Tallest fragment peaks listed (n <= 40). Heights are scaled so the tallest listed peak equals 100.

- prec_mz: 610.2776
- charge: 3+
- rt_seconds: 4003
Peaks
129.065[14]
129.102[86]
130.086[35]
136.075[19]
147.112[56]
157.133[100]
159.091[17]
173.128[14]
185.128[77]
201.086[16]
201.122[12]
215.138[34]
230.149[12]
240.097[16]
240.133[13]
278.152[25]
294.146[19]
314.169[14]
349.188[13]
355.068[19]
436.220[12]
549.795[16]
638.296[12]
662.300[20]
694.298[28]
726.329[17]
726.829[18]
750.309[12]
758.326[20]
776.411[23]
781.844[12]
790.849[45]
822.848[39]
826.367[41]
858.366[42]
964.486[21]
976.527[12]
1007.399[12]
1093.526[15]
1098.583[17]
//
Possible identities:
1) LAEQAERYDDM[Oxidation]AAAMK (leaning, 75%)
2) LAEQAERYDDMAAAM[Oxidation]K (doubtful, 25%)
Peak identities under the best match:
a2: 157.133
y1-H2O: 129.102
b2: 185.128
y1: 147.112
y14-CH4SO++: 790.849
y15++: 858.366
y15-CH4SO++: 826.367
y14++: 822.848
y1-NH3: 130.086
y12++: 694.298
y2: 278.152
y12-CH4SO++: 662.300
y13++: 758.326
Imm-Y: 136.075
y13-CH4SO++ iso1: 726.829
y13-CH4SO++: 726.329
int. AE: 201.086
b3: 314.169
y3: 349.188
y6: 638.296

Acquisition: The sample was obtained from Sparus aurata. Cleaved with trypsin. Instrument: Q Exactive.